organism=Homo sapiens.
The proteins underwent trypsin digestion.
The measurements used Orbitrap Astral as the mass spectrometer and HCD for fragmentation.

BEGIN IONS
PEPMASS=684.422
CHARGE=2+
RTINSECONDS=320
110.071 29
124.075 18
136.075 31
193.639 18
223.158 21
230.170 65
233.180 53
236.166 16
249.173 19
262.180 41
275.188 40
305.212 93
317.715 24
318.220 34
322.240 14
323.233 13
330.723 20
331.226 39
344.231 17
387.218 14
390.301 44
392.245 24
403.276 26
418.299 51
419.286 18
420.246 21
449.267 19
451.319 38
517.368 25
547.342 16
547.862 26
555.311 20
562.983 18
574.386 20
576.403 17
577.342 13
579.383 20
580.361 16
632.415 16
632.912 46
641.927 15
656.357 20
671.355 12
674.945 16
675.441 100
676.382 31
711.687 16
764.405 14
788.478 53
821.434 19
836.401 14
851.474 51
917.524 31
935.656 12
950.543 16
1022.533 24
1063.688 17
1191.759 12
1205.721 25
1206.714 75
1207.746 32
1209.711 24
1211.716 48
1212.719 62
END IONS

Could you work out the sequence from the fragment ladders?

In neutral form, the 2+ precursor at m/z 684.422 has a mass of 1366.829 Da.

From the C-terminus, the y series, with water plus one proton (19.018) as its origin:
y1 451.319: +432.301 = K(+304.21)
y2 580.361: +129.042 = E
y(n) 851.474: +271.113 = possibly D + R (order not shown)
y(n) 950.543: +99.069 = V
Taking the last y ion from MH+ leaves 417.29 = L/I with the terminal +304.21

b series | from N-terminus | start H+ (1.007):
b1 418.299: +417.292 = L/I with the terminal +304.21
b2 517.368: +99.069 = V
b3 574.386: +57.018 = G
b5 788.478: +214.092 = possibly D + V (order not shown)
b6 917.524: +129.046 = E
Last b ion to whole peptide (MH+, less water): 432.30 = K(+304.21)

These steps get as far as (+304.21)-LVG[214.092]EK(+304.21), leaving the gaps open. Leu and Ile weigh the same, so both are written L.

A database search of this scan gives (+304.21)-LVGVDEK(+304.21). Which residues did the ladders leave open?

214.092 = VD (calculated 214.095)
Total: 1366.832 Da calculated, 1366.829 Da from the precursor.

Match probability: 90%
Labelled peaks: 305.212: tag ion, 788.478: b5, 418.299: b1, 851.474: y5, 390.301: a1, 451.319: y1, 917.524: b6, 517.368: b2, 574.386: b3, 580.361: y2, 950.543: y6